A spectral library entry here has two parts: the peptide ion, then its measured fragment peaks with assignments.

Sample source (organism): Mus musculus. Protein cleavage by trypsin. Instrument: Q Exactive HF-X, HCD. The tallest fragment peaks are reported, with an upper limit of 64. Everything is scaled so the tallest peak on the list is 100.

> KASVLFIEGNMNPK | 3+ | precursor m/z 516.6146
120.0811 : 100 = imm(F)
759.9120 : 30
468.2928 : 25
129.1025 : 21 = y1-H2O+
539.2949 : 19
165.1024 : 19
175.1192 : 17
537.2969 : 17
136.0758 : 17
110.0717 : 16
507.2785 : 16
506.9445 : 13
711.3864 : 13
373.2081 : 12
646.3936 : 11 = b6+
244.1657 : 9 = y2+
618.8287 : 9
660.3045 : 8 = y6+
789.3537 : 8 = y7+
808.4409 : 8
272.1718 : 7
276.1354 : 7
499.3313 : 7 = b5+
215.1393 : 5
211.1442 : 5
201.1238 : 5
387.2721 : 5
828.4424 : 5
658.3436 : 4
380.2321 : 4
446.2477 : 3
948.4507 : 3
358.2089 : 3 = y3+
374.0317 : 3
930.4453 : 3
457.7322 : 3
489.2508 : 2 = y4+
1056.5413 : 2
386.2438 : 2 = b4+
902.4536 : 2 = y8+
800.4293 : 1
1057.5752 : 1
966.4682 : 1
1344.7017 : 1
ID confidence: 0.99

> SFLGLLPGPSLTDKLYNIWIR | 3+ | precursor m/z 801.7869
886.9896 : 100 = y15++
207.1131 : 33 = a2+
235.1078 : 21 = b2+
943.5348 : 19 = y16++
838.4631 : 15 = y14++
387.2034 : 14 = b4-H2O+
1321.7225 : 10 = y10+
405.2136 : 10 = b4+
1105.6527 : 10 = y8+
284.1970 : 9 = int. LGL
175.1194 : 8 = y1+
518.2993 : 8 = b5+
586.3345 : 8
171.1131 : 7 = int. LG
977.5557 : 7 = y7+
500.2894 : 7 = b5-H2O+
1028.5853 : 6 = y18++
490.3020 : 6 = a5+
473.2775 : 6
668.3221 : 6
1220.6750 : 6 = y9+
201.1243 : 5 = int. SL
434.2411 : 4
1772.9625 : 4 = y15+
714.3878 : 4
701.4136 : 4 = y5+
240.1356 : 4
1000.5369 : 4
183.1495 : 4
793.4979 : 4
348.1922 : 4 = b3+
330.1807 : 4 = b3-H2O+
797.4196 : 4
303.1718 : 4
519.2953 : 4 = int. KLYN
1101.6727 : 4
215.1405 : 4 = int. LT
792.9988 : 4
669.3546 : 4
452.2502 : 3 = int. PGPSL
796.4023 : 3
321.1562 : 3
909.5066 : 3
1675.9117 : 3 = y14+
1085.6139 : 3
173.1289 : 3 = int. SL-CO
587.3502 : 3
1164.6000 : 3
169.0978 : 3
1037.5519 : 3
199.1810 : 3
613.3685 : 3 = b6-H2O+
1165.6184 : 3
631.3841 : 3 = b6+
1159.6063 : 3
603.3873 : 2 = a6+
1299.6801 : 2
673.3394 : 2
1208.7042 : 2
1434.7949 : 2 = y11+
1618.8811 : 2 = y13+
1598.8502 : 2
ID confidence: 0.99